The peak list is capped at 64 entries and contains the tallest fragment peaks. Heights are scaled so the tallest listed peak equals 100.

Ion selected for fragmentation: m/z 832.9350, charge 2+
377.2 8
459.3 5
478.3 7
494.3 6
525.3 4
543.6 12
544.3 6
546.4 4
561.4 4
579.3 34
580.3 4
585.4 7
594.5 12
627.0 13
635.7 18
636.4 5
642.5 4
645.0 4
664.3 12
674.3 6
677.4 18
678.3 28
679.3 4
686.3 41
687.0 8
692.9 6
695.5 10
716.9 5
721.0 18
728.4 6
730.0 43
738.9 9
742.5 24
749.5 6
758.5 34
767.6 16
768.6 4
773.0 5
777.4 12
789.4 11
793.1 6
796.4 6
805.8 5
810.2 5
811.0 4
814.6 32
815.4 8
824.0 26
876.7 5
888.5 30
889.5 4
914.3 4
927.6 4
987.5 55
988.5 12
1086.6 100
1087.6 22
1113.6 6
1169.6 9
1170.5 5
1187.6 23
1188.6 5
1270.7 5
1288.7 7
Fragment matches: 377.2 y4, 478.3 y5 +T, 579.3 y6 +T, 678.3 y7 +V, 777.4 y8 +V, 876.7 y9 +V, 459.3 b4, 546.4 b5 +S, 674.3 b7 +GA, 789.4 b8 +D, 888.5 b9 +V, 987.5 b10 +V, 1086.6 b11 +V, 1187.6 b12 +T, 594.5 b12 2+, 1288.7 b13 +T, 695.5 b14 2+ +T, 738.9 b15 2+ +S, 767.6 b16 2+ +G, 561.4 y6-H2O, 1169.6 b12-H2O, 1270.7 b13-H2O, 824.0 parent-H2O 2+, 580.3 y6 isotope, 679.3 y7 isotope, 889.5 b9 isotope, 988.5 b10 isotope, 1087.6 b11 isotope, 1170.5 b12-H2O isotope
Best candidate: HAHLSGADVVVTTTSGL
Chance of being right: 0.99
Modifications: none | Chemical formula: C71H117N21O25 | Calculated mass: 1663.8529 Da | Matched intensity: 55% | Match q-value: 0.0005 | From protein: IgGFc-binding protein (FCGBP, Q9Y6R7) | Organism: Homo sapiens | Observed mass: 1663.855 Da

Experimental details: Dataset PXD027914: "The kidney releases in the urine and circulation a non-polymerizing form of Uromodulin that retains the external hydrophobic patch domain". Sample: Homo sapiens. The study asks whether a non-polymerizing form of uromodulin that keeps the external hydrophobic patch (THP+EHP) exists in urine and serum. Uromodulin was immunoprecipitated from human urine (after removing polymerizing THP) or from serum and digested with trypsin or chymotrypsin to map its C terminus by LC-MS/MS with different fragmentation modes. The digest was prepared with chymotrypsin. The fragments were produced by CID. Fragments were measured at unit resolution, so match them within 0.5 m/z.